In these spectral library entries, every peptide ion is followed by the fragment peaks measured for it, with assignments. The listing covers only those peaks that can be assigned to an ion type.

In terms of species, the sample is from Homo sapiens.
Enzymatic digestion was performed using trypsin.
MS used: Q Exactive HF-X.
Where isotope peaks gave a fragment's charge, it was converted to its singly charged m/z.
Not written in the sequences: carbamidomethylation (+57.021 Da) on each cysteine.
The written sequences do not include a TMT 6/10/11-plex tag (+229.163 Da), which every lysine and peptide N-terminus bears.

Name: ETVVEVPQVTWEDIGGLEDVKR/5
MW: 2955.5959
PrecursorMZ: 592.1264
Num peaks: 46
101.071 26 Q immonium
102.055 98 E immonium
159.092 188 W immonium
175.119 88 y1
183.113 41 int TV-H2O
198.124 80 int PQ-CO
200.140 31 int QV-CO
201.124 109 int TV
226.119 468 int PQ
228.135 36 int QV
229.119 53 int VE
230.171 116 cleaved tag
260.140 60 int TW-CO
288.135 61 int TW
325.188 167 int VPQ
359.213 83 b1
426.236 55 int PQVT
431.157 30 int WED
432.267 24 a2
442.251 26 b2-H2O
460.262 216 b2
515.351 31 y2-NH3
531.336 82 a3
532.206 23 int TWED
541.320 27 b3-H2O
559.330 414 b3
631.447 187 y3
658.399 308 b4
746.474 78 y4
759.447 53 a5
787.443 639 b5
858.514 25 a6
875.517 47 y5
886.511 213 b6
988.602 29 y6
1045.624 153 y7
1085.618 28 y8-NH3
1102.645 999 y8
1215.729 342 y9
1330.756 289 y10
1441.790 48 y11-H2O
1459.800 193 y11
1645.880 142 y12
1746.928 167 y13
1845.996 104 y14
1957.027 26 y15-NH3
Match confidence: 99%